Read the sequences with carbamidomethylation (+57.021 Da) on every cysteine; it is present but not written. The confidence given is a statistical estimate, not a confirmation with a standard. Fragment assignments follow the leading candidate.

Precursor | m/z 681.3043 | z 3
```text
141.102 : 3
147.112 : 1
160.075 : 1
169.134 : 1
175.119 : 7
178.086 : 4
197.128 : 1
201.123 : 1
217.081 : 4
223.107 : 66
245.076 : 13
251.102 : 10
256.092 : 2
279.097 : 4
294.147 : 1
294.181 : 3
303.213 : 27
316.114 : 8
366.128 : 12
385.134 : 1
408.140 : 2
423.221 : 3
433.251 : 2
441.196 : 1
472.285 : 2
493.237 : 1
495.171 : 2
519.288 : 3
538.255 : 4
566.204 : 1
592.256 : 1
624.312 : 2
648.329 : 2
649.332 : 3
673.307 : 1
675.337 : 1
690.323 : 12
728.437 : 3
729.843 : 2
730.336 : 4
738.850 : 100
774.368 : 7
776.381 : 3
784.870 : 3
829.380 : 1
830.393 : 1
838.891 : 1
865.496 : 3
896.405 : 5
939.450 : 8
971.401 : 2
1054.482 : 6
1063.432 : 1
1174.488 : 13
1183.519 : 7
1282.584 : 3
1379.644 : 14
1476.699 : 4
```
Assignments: [(175.119, "y1"), (303.213, "y2"), (519.288, "y4"), (648.329, "y5"), (776.381, "y6"), (939.450, "y7"), (1054.482, "y8"), (1183.519, "y9"), (592.256, "y9 2+"), (1282.584, "y10"), (1379.644, "y11"), (690.323, "y11 2+"), (1476.699, "y12"), (738.850, "y12 2+"), (774.368, "y13 2+"), (838.891, "y14 2+"), (896.405, "y15 2+"), (251.102, "b2"), (366.128, "b3"), (495.171, "b4"), (566.204, "b5"), (729.843, "y12-H2O 2+"), (730.336, "y12-NH3 2+"), (223.107, "a2"), (169.134, "PV-CO internal"), (197.128, "PV internal"), (217.081, "TD internal"), (245.076, "DE internal"), (279.097, "YD internal"), (294.181, "PPV internal"), (316.114, "DEA internal"), (408.140, "YDE internal"), (423.221, "PPVE internal"), (441.196, "PVED internal")]
Proposed peptide: SYDEAPPVEDYQETDKR
Reliability: almost certain
Competing matches: none found
Elemental formula: C87H128N22O35 | Calculated monoisotopic mass: 2040.8912 Da | Matched intensity: 85% | Bond coverage: 14 of 16 | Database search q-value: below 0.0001 | Protein: Protein tilB homolog (100118264, A0A7M7LJ51) | Protein positions: 188-204 | Measured neutral mass: 2040.891 Da | Stretches of unproven order: S1-Y2, T14-D15

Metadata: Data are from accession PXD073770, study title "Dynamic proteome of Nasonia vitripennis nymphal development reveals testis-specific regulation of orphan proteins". Source species: Nasonia vitripennis. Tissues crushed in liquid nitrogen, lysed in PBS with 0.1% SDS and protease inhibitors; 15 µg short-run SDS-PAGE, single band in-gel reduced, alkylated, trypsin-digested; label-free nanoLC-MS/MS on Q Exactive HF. The enzyme used for digestion was trypsin. The mass spectrometer used for acquisition was Q Exactive HF.